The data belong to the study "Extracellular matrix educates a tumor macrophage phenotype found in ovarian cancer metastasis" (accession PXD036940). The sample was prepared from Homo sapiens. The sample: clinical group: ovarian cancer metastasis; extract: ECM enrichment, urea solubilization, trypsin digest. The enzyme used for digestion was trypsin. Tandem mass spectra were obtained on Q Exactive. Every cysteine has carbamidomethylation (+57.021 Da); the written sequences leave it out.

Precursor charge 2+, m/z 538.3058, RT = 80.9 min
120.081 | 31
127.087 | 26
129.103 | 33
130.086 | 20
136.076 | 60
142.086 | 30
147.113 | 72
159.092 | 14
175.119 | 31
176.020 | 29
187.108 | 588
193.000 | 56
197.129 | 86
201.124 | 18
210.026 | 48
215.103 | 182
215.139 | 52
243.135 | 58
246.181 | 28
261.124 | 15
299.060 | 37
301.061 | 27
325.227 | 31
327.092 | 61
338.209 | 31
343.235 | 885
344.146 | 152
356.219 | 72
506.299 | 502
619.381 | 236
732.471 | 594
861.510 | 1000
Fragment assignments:
y1	147.113
y2	246.181
y3	343.235
y4	506.299
y5	619.381
y6	732.471
y7	861.510
b2	215.103
b3	344.146
y1-H2O	129.103
y1-NH3	130.086
y3-H2O	325.227
a2	187.108
int. PV	197.129
int. EL-CO	215.139
int. EL	243.135
int. YP	261.124
int. ELL-H2O	338.209
int. ELL	356.219
Imm-Y	136.076
Candidates:
1) DVELLYPVK (99%)
Chemical formula: C51H82N10O15
Theoretical neutral mass: 1074.5961 Da
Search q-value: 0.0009
Source protein: Epoxide hydrolase 1 (EPHX1, P07099)
Residues: 278-286
Taxon: Homo sapiens
Residues the ladder does not order: D1-V2